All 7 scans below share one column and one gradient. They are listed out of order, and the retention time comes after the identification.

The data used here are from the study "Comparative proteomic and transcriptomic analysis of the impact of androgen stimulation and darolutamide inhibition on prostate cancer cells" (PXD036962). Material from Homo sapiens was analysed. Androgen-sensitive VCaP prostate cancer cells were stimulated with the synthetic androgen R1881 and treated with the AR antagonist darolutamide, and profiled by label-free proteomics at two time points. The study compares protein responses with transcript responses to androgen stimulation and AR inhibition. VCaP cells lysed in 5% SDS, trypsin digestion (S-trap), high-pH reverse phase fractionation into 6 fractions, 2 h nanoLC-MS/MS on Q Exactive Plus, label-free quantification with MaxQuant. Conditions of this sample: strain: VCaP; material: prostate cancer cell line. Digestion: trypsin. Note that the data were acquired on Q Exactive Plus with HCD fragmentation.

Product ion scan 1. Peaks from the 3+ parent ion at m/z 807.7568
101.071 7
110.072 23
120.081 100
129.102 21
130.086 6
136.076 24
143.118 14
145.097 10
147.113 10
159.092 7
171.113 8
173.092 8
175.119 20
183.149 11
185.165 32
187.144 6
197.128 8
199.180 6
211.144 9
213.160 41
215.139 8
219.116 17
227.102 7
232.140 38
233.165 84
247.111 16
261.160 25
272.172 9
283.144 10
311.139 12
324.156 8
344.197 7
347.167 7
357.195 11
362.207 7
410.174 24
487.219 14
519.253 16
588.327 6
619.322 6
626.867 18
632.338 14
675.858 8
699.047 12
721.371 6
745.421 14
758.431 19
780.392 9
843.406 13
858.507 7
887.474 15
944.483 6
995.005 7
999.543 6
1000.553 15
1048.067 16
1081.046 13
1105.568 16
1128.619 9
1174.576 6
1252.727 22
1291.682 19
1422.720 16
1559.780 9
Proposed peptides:
  FITATGGTLHMYQLEGLNWLR: probable
What each peak is:
y1 175.119
y4 588.327
y6 758.431
y7 887.474
y8 1000.553
y9 1128.619
y10 1291.682
y11 1422.720
y12 1559.780
y12++ 780.392
y16++ 944.483
y17++ 995.005
y19++ 1081.046
b2 261.160
b3 362.207
b3-H2O 344.197
a2 233.165
int GL-CO 143.118
int TA-CO 145.097
int GL 171.113
int TA 173.092
int IT-CO 187.144
int IT-H2O 197.128
int IT 215.139
imm(Q) 101.071
imm(H) 110.072
imm(F) 120.081
imm(Y) 136.076
imm(W) 159.092
RT (min): 86.5

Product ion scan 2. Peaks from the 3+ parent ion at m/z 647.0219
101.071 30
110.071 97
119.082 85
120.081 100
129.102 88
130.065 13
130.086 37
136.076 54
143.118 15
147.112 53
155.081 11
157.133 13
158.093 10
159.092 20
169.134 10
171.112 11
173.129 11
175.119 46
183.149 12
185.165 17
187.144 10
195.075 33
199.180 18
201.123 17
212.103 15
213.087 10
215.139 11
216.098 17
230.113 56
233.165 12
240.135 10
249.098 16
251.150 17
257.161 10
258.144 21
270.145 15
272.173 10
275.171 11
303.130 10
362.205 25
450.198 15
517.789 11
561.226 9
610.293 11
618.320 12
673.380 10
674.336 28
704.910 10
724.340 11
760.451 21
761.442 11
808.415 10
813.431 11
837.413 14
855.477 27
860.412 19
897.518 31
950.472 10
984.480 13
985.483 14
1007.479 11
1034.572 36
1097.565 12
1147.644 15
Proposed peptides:
  TQSTNFLIHHLTALSQK: confident
What each peak is:
y1 147.112
y2 275.171
y3 362.205
y7 760.451
y8 897.518
y9 1034.572
y9++ 517.789
y10 1147.644
y13++ 761.442
y15++ 855.477
b2 230.113
y1-H2O 129.102
y1-NH3 130.086
y2-H2O 257.161
y2-NH3 258.144
b2-H2O 212.103
b2-NH3 213.087
int STN 303.130
int STNF 450.198
imm(Q) 101.071
imm(H) 110.071
imm(F) 120.081
RT (min): 62.5

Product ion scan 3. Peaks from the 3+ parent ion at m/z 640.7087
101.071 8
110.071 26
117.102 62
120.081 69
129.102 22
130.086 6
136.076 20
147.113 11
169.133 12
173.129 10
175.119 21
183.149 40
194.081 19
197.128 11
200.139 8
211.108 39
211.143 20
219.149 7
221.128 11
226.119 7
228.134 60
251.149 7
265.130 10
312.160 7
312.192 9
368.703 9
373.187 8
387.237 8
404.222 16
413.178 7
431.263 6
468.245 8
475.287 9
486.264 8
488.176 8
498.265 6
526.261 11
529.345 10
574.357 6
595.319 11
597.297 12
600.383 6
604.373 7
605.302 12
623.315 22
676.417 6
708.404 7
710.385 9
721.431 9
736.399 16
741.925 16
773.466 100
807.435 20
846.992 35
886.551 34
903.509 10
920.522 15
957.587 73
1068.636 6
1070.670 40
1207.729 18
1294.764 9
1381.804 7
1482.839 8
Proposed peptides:
  VQPITSSHLALPFQIIR: confident
What each peak is:
y1 175.119
y4 529.345
y5 676.417
y6 773.466
y6++ 387.237
y7 886.551
y8 957.587
y9 1070.670
y10 1207.729
y10++ 604.373
y11 1294.764
y12 1381.804
y13 1482.839
y13++ 741.925
y15++ 846.992
b2 228.134
b2-NH3 211.108
a2 200.139
int PI-CO 183.149
int PI 211.143
int QP 226.119
int HL 251.149
int PIT 312.192
int PFQ 373.187
int TSSH 413.178
int PITSSH 623.315
imm(Q) 101.071
imm(H) 110.071
imm(F) 120.081
RT (min): 80.7

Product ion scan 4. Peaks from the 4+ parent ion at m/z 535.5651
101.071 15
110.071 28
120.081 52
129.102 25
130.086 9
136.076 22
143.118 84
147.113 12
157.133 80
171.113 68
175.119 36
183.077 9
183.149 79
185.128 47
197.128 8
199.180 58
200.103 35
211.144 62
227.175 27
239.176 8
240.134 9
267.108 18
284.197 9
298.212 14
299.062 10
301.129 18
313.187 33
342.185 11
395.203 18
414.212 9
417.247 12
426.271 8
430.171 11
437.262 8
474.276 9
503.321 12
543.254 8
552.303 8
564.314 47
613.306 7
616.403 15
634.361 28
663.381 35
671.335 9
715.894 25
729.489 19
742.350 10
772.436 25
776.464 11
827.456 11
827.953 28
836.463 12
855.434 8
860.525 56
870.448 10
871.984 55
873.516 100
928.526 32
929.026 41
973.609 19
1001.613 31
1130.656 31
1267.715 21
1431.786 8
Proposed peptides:
  VAILAQLYHEKPLVFLER: confident
What each peak is:
y1 175.119
y3 417.247
y4 564.314
y5 663.381
y6 776.464
y7 873.516
y7++ 437.262
y8 1001.613
y9 1130.656
y10 1267.715
y10++ 634.361
y11++ 715.894
y12++ 772.436
y13++ 836.463
y14++ 871.984
y15++ 928.526
b2 171.113
b3 284.197
y13-H2O++ 827.456
y13-NH3++ 827.953
a2 143.118
int AI-CO 157.133
int PL-CO 183.149
int AI 185.128
int IL-CO 199.180
int AQ 200.103
int PL 211.144
int IL 227.175
int HE 267.108
int AIL 298.212
int YH 301.129
int LAQ 313.187
int HEK 395.203
int LYH 414.212
int ILAQ 426.271
int YHE 430.171
int LYHE 543.254
imm(Q) 101.071
imm(H) 110.071
imm(F) 120.081
imm(Y) 136.076
y15++ M+1 929.026
RT (min): 81.2

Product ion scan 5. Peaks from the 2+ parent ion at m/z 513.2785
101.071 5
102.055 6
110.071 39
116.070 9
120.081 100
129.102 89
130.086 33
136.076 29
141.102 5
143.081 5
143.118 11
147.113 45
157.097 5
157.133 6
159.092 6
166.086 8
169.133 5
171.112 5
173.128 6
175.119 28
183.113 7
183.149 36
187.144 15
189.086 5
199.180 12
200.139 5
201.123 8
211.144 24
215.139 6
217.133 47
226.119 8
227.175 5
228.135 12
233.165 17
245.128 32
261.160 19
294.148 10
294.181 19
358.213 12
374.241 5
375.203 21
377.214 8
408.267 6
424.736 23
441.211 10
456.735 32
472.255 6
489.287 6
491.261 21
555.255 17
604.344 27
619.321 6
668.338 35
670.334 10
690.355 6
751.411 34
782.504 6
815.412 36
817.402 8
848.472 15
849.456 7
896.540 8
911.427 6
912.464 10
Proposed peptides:
  LPFINFM[Oxidation]K: confident
What each peak is:
y1 147.113
y2 294.148
y3 441.211
y4 555.255
y5 668.338
y6 815.412
y7 912.464
y7++ 456.735
b2 211.144
b3 358.213
y1-H2O 129.102
y1-NH3 130.086
y4-CH4SO 491.261
y5-CH4SO 604.344
y6-CH4SO 751.411
y7-CH4SO++ 424.736
a2 183.149
int FIN 375.203
int PFIN 472.255
int PFINF 619.321
imm(F) 120.081
RT (min): 72.5

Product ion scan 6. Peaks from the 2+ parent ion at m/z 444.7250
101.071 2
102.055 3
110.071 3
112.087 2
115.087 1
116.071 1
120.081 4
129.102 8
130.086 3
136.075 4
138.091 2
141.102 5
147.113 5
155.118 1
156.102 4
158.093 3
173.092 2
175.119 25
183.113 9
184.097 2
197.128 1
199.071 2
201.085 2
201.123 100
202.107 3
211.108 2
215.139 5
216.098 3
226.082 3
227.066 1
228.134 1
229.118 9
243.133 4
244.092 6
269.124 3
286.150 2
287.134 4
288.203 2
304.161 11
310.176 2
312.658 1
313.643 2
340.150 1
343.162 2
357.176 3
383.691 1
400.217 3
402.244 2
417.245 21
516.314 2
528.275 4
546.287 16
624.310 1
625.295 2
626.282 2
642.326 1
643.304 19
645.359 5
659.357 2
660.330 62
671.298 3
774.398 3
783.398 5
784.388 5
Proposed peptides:
  NEIDELR: probable
What each peak is:
y1 175.119
y2 288.203
y3 417.245
y5 645.359
y6 774.398
b2 244.092
b3 357.176
y1-NH3 158.093
y3-NH3 400.217
b2-H2O 226.082
b2-NH3 227.066
b3-NH3 340.150
a2 216.098
imm(E) 102.055
imm(R-NH3) 112.087
RT (min): 40.2

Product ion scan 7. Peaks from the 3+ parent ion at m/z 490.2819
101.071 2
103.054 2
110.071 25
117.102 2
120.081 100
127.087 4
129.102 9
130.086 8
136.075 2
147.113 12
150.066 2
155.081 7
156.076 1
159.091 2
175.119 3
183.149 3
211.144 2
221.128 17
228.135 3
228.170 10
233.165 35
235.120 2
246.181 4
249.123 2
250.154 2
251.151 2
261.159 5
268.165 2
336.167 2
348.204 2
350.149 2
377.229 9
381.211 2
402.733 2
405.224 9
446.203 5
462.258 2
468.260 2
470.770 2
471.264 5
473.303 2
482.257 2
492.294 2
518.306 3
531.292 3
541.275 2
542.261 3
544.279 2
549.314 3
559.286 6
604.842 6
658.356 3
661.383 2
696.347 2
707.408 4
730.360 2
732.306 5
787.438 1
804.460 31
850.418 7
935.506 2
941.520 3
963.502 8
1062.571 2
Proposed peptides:
  FLGPLHPSFNLVK: confident
What each peak is:
y1 147.113
y2 246.181
y4 473.303
y6 707.408
y7 804.460
y7++ 402.733
y8 941.520
y8++ 471.264
y11++ 604.842
y12++ 661.383
b2 261.159
y1-H2O 129.102
y1-NH3 130.086
y2-H2O 228.170
y7-NH3 787.438
y8-H2O++ 462.258
a2 233.165
int GP-CO 127.087
int GP 155.081
int PL-CO 183.149
int PL 211.144
int NL 228.135
int HP 235.120
int LH 251.151
int LGP 268.165
int PLH 348.204
int GPLH 405.224
int PSFN 446.203
int PSFNL 559.286
int PSFNLV 658.356
imm(H) 110.071
imm(F) 120.081
RT (min): 70.5